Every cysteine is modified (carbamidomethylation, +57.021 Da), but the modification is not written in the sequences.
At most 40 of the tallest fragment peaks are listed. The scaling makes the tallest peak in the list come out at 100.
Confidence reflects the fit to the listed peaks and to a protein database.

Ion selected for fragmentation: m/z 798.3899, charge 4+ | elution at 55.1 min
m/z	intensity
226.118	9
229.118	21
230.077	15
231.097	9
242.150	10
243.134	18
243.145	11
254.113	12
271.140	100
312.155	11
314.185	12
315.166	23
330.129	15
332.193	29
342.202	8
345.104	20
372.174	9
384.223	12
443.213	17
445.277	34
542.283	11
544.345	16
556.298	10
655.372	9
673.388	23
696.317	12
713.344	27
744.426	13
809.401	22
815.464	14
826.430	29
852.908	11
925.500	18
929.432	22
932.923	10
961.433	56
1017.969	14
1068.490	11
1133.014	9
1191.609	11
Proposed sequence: NGVIEEALVETIGCSGMTHSAAM[+15.9949]AAEVLQGK isolated at M+1 (fairly confident, 90%); NGVIEEALVETIGCSGM[+15.9949]THSAAMAAEVLQGK isolated at M+1 (doubtful, 5%)
Modifications: oxidation on M23 | Calculated monoisotopic mass: 3188.5152 Da
Explained peaks, taking the likeliest candidate: y3+ 332.19, y4+ 445.28, y5+ 544.35, y6+ 673.39, y7+ 744.43, y8+ 815.46, y12+ 1191.61, y17++ 852.91, y18++ 932.92, y19++ 961.43, y20++ 1017.97, y21++ 1068.49, y22++ 1133.01, b3+ 271.14, b4+ 384.22, b7+ 713.34, b8+ 826.43, b9+ 925.50, y3-H2O+ 314.19, y3-NH3+ 315.17, y6-H2O+ 655.37, y19-CH4SO++ 929.43, b3-NH3+ 254.11, b7-NH3+ 696.32, a3+ 243.15, internal VE 229.12, internal ET 231.10, internal LQ 242.15, internal IE 243.13, internal EEA 330.13, internal VIE 342.20, internal IEE 372.17, internal IEEA 443.21

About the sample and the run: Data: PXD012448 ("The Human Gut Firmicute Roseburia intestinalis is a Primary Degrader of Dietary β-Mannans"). The sample was obtained from Roseburia intestinalis L1-82. Conditions of this sample: strain: L1-82; genome: PRJNA30005; medium: YCFA with 0.5% glucose; time: mid-exponential phase. Peptides were produced with trypsin as the protease. Spectra from Q Exactive, fragmentation method HCD.